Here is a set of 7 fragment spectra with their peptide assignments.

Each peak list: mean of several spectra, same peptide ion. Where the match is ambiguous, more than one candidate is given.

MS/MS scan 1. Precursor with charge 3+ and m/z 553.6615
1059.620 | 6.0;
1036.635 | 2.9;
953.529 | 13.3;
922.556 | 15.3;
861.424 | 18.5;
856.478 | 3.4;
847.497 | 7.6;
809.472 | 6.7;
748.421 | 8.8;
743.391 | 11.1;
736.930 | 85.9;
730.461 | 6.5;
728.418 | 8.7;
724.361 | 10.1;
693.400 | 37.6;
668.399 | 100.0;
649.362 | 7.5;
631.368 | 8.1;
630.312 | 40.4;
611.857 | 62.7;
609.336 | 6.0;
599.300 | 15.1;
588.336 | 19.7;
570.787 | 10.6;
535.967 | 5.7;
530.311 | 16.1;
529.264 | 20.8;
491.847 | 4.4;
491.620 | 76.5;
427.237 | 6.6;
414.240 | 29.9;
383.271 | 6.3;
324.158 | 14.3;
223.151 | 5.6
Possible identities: {"SVHLLRPIITN(+0.98)AAPR": "99%"}
Formula: C74H127N23O20; Monoisotopic mass: 1657.9628 Da
Matched peaks:
* 414.24 = y4+
* 529.26 = y5+
* 630.31 = y6+
* 743.39 = y7+
* 856.48 = y8+
* 953.53 = y9+
* 611.86 = y11++
* 668.40 = y12++
* 736.93 = y13++
* 491.62 = y13+++
* 324.16 = b3+
* 728.42 = y13-NH3++
* 383.27 = int LLR

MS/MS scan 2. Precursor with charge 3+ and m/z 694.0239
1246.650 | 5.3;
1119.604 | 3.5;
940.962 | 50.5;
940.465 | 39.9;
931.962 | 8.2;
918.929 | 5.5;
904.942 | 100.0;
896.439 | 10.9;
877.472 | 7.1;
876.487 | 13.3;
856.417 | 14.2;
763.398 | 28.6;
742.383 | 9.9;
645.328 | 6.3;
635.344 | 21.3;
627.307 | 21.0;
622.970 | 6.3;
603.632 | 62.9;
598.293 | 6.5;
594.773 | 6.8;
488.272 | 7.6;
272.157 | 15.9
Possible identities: {"SLAPNDVHQNQIQFALER": "99%"}
Formula: C90H142N28O29; Monoisotopic mass: 2079.0498 Da
Matched peaks:
* 488.27 = y4+
* 635.34 = y5+
* 763.40 = y6+
* 876.49 = y7+
* 1246.65 = y10+
* 856.42 = y14++
* 904.94 = y15++
* 603.63 = y15+++
* 940.47 = y16++
* 627.31 = y16+++
* 272.16 = b3+
* 896.44 = y15-NH3++
* 931.96 = y16-NH3++
* 940.96 = y16++ M+1

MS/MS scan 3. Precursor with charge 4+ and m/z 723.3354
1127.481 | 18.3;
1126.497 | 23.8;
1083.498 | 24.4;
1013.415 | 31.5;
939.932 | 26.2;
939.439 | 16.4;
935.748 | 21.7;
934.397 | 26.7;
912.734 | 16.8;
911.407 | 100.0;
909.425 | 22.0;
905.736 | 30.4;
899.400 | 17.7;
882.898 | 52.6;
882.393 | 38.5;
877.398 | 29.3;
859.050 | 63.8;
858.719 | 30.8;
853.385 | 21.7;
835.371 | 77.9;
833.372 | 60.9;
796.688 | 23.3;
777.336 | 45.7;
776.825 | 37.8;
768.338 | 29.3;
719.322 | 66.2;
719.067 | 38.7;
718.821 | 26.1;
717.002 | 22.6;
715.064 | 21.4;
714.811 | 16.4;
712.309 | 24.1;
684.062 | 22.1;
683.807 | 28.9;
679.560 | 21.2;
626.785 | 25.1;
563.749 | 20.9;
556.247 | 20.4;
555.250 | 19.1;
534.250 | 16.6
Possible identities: {"SASAADSHTNALVLENTHHGASEDAEQK": "90%"}
Formula: C117H184N38O48; Monoisotopic mass: 2889.3125 Da
Matched peaks:
* 934.40 = y9+
* 712.31 = y13++
* 776.83 = y14++
* 833.37 = y15++
* 882.90 = y16++
* 939.44 = y17++
* 796.69 = y22+++
* 858.72 = y24+++
* 882.39 = y25+++
* 911.41 = y26+++
* 683.81 = y26++++
* 1013.42 = b11+
* 1126.50 = b12+
* 563.75 = b12++
* 718.82 = precursor-H2O++++
* 719.07 = precursor-NH3++++
* 684.06 = y26++++ M+1
* 719.32 = precursor-NH3++++ M+1
* 777.34 = y14++ M+1
* 859.05 = y24+++ M+1
* 939.93 = y17++ M+1

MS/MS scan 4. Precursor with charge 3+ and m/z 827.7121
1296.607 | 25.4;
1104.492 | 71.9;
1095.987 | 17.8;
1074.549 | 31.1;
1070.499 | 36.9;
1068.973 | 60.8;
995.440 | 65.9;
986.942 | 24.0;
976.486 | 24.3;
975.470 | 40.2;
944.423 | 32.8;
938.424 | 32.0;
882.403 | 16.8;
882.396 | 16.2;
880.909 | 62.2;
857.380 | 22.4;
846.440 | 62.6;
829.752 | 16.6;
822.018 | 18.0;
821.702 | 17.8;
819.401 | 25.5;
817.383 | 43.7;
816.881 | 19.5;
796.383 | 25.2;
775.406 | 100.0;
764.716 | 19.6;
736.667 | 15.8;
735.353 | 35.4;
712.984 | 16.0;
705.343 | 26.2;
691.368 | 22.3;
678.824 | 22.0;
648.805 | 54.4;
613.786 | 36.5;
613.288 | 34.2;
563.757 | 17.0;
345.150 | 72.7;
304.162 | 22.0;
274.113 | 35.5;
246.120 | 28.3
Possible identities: {"SWAFNDGAYNALQVSPGHFDER": "90%"}
Formula: C111H153N31O35; Monoisotopic mass: 2480.1145 Da
Matched peaks:
* 304.16 = y2+
* 857.38 = y7+
* 944.42 = y8+
* 735.35 = y13++
* 816.88 = y14++
* 880.91 = y16++
* 938.42 = y17++
* 995.44 = y18++
* 1068.97 = y19++
* 712.98 = y19+++
* 1104.49 = y20++
* 736.67 = y20+++
* 274.11 = b2+
* 345.15 = b3+
* 986.94 = y18-NH3++
* 1095.99 = y20-NH3++
* 246.12 = a2+
* 821.70 = precursor-H2O+++
* 822.02 = precursor-NH3+++

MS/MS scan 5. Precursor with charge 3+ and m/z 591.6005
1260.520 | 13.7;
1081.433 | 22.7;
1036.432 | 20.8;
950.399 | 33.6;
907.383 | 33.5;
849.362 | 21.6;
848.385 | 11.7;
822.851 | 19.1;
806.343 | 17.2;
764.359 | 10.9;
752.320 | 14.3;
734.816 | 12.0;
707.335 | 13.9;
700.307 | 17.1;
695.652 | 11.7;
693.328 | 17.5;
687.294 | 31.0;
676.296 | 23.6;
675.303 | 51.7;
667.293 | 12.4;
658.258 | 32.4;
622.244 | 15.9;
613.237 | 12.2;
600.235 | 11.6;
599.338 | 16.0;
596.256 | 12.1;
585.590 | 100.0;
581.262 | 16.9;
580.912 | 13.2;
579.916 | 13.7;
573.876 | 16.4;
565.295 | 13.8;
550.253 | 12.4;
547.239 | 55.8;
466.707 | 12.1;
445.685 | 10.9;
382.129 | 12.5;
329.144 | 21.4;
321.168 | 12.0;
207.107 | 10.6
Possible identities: {"QAAEIHSETMQQDER": "99%"}
Formula: C70H113N23O29S; Monoisotopic mass: 1771.7795 Da
Matched peaks:
* 547.24 = y4+
* 675.30 = y5+
* 806.34 = y6+
* 907.38 = y7+
* 1036.43 = y8+
* 1260.52 = y10+
* 687.29 = y11++
* 822.85 = y14++
* 658.26 = y5-NH3+
* 329.14 = y5-H2O++
* 445.69 = y7-NH3++
* 622.24 = y10-NH3++
* 848.39 = b8-H2O+
* 849.36 = b8-NH3+
* 950.40 = b9-NH3+
* 1081.43 = b10-NH3+
* 585.59 = precursor-H2O+++
* 676.30 = y5+ M+1

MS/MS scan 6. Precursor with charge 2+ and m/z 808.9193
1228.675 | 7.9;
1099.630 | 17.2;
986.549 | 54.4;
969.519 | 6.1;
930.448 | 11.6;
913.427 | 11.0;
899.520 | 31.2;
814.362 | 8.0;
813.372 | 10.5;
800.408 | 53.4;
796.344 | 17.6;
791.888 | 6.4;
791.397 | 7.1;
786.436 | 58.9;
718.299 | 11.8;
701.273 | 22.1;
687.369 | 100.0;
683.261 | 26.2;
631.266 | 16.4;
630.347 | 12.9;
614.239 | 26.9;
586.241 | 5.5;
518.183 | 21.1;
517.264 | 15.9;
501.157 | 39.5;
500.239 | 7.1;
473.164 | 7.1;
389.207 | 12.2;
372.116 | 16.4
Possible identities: {"QEMELSLVGLQNAGK": "99%"}
Formula: C68H117N19O24S; Monoisotopic mass: 1615.8240 Da
Matched peaks:
* 389.21 = y4+
* 517.26 = y5+
* 630.35 = y6+
* 687.37 = y7+
* 786.44 = y8+
* 899.52 = y9+
* 986.55 = y10+
* 1099.63 = y11+
* 1228.68 = y12+
* 518.18 = b4+
* 631.27 = b5+
* 718.30 = b6+
* 930.45 = b8+
* 500.24 = y5-NH3+
* 969.52 = y10-NH3+
* 372.12 = b3-NH3+
* 501.16 = b4-NH3+
* 614.24 = b5-NH3+
* 701.27 = b6-NH3+
* 813.37 = b7-H2O+
* 814.36 = b7-NH3+
* 913.43 = b8-NH3+

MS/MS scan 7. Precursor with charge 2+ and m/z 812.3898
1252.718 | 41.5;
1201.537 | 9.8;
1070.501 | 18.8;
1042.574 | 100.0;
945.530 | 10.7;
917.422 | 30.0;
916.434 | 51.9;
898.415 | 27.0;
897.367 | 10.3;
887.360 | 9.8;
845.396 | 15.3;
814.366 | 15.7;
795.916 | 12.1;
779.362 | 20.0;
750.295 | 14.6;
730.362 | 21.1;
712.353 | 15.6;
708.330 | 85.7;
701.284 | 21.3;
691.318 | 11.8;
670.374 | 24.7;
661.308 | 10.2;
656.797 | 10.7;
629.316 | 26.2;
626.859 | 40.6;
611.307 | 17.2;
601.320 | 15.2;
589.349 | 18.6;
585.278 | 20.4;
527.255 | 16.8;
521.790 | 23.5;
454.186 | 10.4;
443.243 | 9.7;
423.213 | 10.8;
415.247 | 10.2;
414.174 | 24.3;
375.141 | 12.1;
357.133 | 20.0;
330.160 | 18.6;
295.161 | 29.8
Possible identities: {"TLDLWTDAPGMQLY": "99%"}
Formula: C74H110N16O23S; Monoisotopic mass: 1622.7650 Da
Matched peaks:
* 295.16 = y2+
* 423.21 = y3+
* 708.33 = y6+
* 779.36 = y7+
* 330.16 = b3+
* 443.24 = b4+
* 629.32 = b5+
* 730.36 = b6+
* 845.40 = b7+
* 916.43 = b8+
* 1070.50 = b10+
* 1201.54 = b11+
* 611.31 = b5-H2O+
* 712.35 = b6-H2O+
* 898.42 = b8-H2O+
* 415.25 = a4+
* 601.32 = a5+
* 414.17 = int PGMQ
* 527.26 = int PGMQL
* 917.42 = b8+ M+1

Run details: The origin of the sample is Zea mays. Fragmentation | CID.